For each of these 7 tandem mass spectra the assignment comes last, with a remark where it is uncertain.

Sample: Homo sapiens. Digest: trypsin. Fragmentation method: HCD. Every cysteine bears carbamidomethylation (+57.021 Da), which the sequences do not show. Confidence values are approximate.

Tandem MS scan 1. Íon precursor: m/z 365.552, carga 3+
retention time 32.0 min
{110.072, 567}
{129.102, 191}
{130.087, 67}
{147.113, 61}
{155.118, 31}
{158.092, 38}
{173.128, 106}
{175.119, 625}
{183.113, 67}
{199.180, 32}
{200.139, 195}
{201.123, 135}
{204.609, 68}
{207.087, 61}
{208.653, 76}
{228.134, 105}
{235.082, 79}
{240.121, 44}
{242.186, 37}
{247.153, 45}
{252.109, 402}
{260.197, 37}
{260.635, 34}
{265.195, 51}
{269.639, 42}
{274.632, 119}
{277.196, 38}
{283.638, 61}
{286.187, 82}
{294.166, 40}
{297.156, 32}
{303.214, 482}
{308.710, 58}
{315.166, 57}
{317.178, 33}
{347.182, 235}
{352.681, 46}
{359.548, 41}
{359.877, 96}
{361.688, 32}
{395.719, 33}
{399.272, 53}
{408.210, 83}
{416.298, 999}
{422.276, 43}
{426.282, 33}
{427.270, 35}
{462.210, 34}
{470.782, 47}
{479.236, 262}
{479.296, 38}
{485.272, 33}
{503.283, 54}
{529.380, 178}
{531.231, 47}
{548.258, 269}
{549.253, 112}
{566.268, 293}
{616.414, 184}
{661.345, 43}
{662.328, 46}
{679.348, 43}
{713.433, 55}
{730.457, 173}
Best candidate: HNLNSLIKR - 99%
Modifications: none; Molecular formula: C47H83N17O13; Intensity explained: 84%; Order taken from the database: none
Peaks accounted for: y3 (416.298); y1 (175.119); immonium H (110.072); y2 (303.214); b2 (252.109); b5 (566.268); b5-18 (548.258); b4 (479.236); b3-18 (347.182); y3-17^2 (200.139); y5 (616.414); y4 (529.380); y6 (730.457); int(SL) (201.123); b5-18^2 (274.632); int(SL-28) (173.128); int(NL) (228.134); precursor-17^3 (359.877); y2-17 (286.187); b2-17 (235.082); y3^2 (208.653); int(SL-18) (183.113); b5^2 (283.638); y5^2 (308.710); int(LNS) (315.166); y6-17 (713.433); y3-17 (399.272); y4^2 (265.195); y8-17^2 (470.782); b6-17 (662.328); b4^2 (240.121); y7^2 (422.276); b6-18 (661.345); b6 (679.348); precursor-18^3 (359.548); y1-17 (158.092); y8^2 (479.296); int(IK) (242.186); b4-17 (462.210); int(LNS-18) (297.156)

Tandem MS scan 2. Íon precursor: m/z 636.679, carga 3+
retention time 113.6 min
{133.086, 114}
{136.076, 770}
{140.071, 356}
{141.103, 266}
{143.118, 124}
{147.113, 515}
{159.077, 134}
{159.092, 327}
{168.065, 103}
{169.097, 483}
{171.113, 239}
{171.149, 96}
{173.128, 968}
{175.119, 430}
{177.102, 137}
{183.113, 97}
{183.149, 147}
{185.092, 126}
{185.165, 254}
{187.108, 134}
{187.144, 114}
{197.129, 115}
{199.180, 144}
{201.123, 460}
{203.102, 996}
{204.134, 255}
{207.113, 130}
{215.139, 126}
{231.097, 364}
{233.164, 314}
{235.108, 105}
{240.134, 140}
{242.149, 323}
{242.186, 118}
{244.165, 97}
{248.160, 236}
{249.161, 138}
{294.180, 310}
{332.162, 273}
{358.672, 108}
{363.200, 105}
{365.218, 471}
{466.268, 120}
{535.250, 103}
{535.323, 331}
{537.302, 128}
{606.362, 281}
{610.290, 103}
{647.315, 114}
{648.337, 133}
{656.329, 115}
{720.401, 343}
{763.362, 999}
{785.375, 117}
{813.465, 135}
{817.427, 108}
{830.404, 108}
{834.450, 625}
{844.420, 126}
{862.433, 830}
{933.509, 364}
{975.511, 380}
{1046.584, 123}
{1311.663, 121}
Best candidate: KEYGGLDVLVNNAGIAFK - 80% / KEYGGLN[+0.9840]VLVNNAAVAFK - 5%
Peaks accounted for, assuming the first: b7 (763.362); b8 (862.433); immonium Y (136.076); y8 (834.450); y1 (147.113); y3 (365.218); b9 (975.511); y9 (933.509); y7 (720.401); y5 (535.323); int(AGI) (242.149); y2 (294.180); y6 (606.362); int(GL) (171.113); b2-18 (240.134); b6 (648.337); b8-18 (844.420); int(GL-28) (143.118); y10 (1046.584); y8-17 (817.427); b5 (535.250); y3^2 (183.113)

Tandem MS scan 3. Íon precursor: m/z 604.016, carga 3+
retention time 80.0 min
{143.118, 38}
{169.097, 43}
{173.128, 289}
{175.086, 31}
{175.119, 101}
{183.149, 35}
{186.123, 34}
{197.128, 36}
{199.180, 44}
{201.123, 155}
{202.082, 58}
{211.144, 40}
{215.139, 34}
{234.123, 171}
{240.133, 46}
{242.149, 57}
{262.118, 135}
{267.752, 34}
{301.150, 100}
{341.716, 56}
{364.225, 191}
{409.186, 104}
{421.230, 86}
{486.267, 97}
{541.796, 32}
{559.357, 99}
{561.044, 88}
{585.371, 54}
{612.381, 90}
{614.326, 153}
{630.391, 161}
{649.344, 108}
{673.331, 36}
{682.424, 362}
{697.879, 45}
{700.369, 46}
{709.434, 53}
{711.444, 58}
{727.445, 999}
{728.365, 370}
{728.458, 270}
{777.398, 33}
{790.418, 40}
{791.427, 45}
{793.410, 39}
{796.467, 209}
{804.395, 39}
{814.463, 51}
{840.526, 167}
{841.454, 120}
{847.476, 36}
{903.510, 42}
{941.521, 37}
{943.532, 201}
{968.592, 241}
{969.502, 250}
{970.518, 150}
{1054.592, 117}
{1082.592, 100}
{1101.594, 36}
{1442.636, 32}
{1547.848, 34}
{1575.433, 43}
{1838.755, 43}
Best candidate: RSLEQNIQLPAALLSR at M+1 - 90%
Modifications: none; Molecular formula: C78H137N25O24; Intensity explained: 58%; Order taken from the database: R1-E4, A12-S15
Peaks accounted for: y7 (727.445); b6 (728.365); int(SL-28) (173.128); b8 (969.502); y9 (968.592); y7^2 (364.225); y8 (840.526); y6 (630.391); int(SL) (201.123); b5 (614.326); b7 (841.454); a9 (1054.592); y1 (175.119); b9 (1082.592); y5 (559.357); b4 (486.267); y6-18 (612.381); b7^2 (421.230); int(IQ) (242.149); y7-18 (709.434); a6 (700.369); int(PAA) (240.133); int(PA) (169.097); int(LP) (211.144); a8 (941.521); int(LP-28) (183.149); b9^2 (541.796)

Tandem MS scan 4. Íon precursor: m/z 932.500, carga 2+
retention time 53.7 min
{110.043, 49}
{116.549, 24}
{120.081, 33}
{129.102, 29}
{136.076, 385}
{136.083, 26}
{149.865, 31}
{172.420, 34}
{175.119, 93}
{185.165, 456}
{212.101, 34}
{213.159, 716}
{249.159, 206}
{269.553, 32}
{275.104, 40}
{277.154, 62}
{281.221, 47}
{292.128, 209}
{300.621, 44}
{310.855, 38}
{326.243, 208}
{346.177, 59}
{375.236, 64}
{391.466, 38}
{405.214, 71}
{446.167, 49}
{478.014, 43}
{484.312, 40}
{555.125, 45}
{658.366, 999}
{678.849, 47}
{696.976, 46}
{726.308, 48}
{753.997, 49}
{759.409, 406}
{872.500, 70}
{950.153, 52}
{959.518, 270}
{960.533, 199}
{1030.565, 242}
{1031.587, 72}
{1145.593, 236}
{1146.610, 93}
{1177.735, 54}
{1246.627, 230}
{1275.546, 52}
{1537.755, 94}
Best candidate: IVLYQTDASLTPWTVR at M+1 - 90%
Modifications: none; Molecular formula: C86H135N21O25; Intensity explained: 78%; Order taken from the database: I1-V2, Y4-Q5, P12-W13, T14-V15
Peaks accounted for: y5 (658.366); b2 (213.159); a2 (185.165); y6 (759.409); immonium Y (136.076); y8 (959.518); y9 (1030.565); y10 (1145.593); y11 (1246.627); int(YQ) (292.128); b3 (326.243); int(LY-28) (249.159); y13 (1537.755); y1 (175.119); int(LYQ) (405.214); y7 (872.500); y3 (375.236); int(LY) (277.154); y12-18^2 (678.849)

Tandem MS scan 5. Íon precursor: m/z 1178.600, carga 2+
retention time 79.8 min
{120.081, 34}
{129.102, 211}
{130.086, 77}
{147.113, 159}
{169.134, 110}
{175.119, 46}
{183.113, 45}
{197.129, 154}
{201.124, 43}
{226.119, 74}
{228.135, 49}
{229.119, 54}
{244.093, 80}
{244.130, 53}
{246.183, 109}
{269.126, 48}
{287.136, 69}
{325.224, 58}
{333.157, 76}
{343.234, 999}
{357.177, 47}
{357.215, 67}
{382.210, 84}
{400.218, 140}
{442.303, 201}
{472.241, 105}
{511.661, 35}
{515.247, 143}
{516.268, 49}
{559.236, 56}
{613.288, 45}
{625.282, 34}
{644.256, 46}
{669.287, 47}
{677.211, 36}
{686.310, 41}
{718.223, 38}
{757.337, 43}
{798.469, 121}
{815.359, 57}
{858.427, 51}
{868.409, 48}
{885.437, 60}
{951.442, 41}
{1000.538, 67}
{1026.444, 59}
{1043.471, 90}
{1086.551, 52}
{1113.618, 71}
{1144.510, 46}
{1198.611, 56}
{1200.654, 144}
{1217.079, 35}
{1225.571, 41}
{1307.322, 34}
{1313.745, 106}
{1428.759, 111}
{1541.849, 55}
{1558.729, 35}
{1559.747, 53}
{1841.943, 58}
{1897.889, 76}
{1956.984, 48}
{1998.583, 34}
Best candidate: [+43.0058]-DKLDGNELDLSLSDLNEVPVK - 99%
Modifications: carbamylation on the N-terminus; Molecular formula: C100H166N26O39; Intensity explained: 77%; Order taken from the database: D1-K2, G5-N6, S13-D14, L15-E17
Peaks accounted for: y3 (343.234); y1-18 (129.102); y4 (442.303); y1 (147.113); int(VP) (197.129); y11 (1200.654); b4 (515.247); b3 (400.218); y7 (798.469); y13 (1428.759); int(VP-28) (169.134); y2 (246.183); y12 (1313.745); b9 (1043.471); b3-18 (382.210); int(NE) (244.093); y1-17 (130.086); b17-17 (1897.889); y10 (1113.618); b2 (287.136); int(KLD) (357.215); y9 (1000.538); b9-17 (1026.444); y17 (1841.943); y3-18 (325.224); b7 (815.359); y14 (1541.849); int(LD) (229.119); int(LN) (228.135); y18 (1956.984); b2-18 (269.126); int(NEL) (357.177); b6-17 (669.287); b11-18^2 (613.288); int(LS-18) (183.113); int(LS) (201.124); b6 (686.310); b11-18 (1225.571); b14 (1558.729)

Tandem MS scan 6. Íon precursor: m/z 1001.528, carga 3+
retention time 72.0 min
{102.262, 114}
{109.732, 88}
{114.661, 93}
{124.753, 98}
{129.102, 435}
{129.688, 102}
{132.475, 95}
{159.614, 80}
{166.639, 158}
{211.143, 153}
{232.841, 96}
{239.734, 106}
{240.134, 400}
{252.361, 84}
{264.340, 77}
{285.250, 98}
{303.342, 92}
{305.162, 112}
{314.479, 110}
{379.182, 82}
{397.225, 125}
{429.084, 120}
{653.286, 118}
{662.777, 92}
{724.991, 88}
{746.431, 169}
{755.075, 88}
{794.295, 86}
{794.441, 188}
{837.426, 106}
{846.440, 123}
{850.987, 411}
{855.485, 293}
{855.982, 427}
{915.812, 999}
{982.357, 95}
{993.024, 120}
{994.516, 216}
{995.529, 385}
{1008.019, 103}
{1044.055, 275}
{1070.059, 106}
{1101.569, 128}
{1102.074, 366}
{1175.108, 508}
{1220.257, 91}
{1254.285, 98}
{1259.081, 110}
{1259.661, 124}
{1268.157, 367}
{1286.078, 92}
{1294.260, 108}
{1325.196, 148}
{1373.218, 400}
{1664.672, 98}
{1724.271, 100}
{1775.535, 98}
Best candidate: EKPLWFDVYDAFPPLREPVFQRPR - 90%
Modifications: none; Molecular formula: C144H208N36O35; Intensity explained: 47%; Order taken from the database: E1-K2, P3-L4, Y9-D10, A11-F12, P13-R24
Peaks accounted for: y22^3 (915.812); y19^2 (1175.108); y14^2 iso1 (855.982); b2-18 (240.134); y22^2 (1373.218); precursor-18^3 (995.529); y20^2 (1268.157); y14^2 (855.485); y17^2 (1044.055); y16^2 (994.516); y12^2 (746.431); y18^2 (1101.569); int(PLW) (397.225); y20-17^2 (1259.661)

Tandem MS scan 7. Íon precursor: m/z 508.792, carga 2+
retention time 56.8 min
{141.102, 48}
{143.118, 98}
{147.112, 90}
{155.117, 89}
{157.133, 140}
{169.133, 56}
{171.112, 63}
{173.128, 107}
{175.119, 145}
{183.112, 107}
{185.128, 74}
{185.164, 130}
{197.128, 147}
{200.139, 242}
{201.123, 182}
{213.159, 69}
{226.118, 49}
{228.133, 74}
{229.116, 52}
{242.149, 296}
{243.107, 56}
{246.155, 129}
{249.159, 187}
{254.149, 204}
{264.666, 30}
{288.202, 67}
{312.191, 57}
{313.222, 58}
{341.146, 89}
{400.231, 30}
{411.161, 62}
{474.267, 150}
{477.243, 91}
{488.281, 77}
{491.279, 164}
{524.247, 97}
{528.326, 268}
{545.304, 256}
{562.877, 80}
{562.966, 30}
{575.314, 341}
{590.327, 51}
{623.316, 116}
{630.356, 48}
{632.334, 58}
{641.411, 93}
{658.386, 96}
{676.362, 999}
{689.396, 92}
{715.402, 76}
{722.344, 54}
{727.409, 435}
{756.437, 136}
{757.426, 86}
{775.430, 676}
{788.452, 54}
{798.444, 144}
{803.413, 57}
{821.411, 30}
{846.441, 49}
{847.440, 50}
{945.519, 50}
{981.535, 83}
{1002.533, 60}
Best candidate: AGIVTSLQ[+0.9840]AR - 99%
Modifications: deamidation on Q8; Molecular formula: C43H77N13O15; Intensity explained: 33%; Order taken from the database: A1-I3, L7-Q8
Peaks accounted for: y6 (676.362); y7 (775.430); y5 (575.314); b3 (242.149); y1 (175.119); y2 (246.155); y7-18 (757.426); y4 (488.281)